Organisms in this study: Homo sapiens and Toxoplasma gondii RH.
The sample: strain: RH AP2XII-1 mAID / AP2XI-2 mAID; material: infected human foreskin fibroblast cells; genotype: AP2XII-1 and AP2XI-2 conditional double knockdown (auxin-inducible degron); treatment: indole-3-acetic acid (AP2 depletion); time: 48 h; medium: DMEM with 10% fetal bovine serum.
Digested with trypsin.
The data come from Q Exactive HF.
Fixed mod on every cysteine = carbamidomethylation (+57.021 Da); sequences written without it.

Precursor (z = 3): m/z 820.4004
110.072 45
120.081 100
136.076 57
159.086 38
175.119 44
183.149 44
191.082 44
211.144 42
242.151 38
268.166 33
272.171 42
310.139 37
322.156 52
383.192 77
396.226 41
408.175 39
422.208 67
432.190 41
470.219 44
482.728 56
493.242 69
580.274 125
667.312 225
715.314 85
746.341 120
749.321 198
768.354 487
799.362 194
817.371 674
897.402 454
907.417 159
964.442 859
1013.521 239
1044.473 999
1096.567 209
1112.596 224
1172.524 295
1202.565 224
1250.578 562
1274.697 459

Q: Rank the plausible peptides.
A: SPAVDFEAFPLLQFETSSAGMSK
Conf.: high, 99%

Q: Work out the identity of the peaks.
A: imm F (120.081), int PL-CO (183.149), int PL (211.144), int LQ (242.151), int PAV (268.166), int PAVD (383.192), y4+ (422.208), b5+ (470.219), y5+ (493.242), y6+ (580.274), y7+ (667.312), b7+ (746.341), y8+ (768.354), b8-H2O+ (799.362), b8+ (817.371), y9+ (897.402), b9+ (964.442), y10+ (1044.473), y11+ (1172.524)

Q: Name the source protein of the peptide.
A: BOS complex subunit NCLN (TGRH88_075460, A0A7J6K2N3, Toxoplasma gondii), residues 86 to 108.

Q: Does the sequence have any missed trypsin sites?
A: No.

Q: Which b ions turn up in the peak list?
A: b5, b7, b8 and b9.

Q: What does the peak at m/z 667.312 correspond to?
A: The ion at m/z 667.312 is y7+, corresponding to the last 7 residues (SSAGMSK), charge 1+.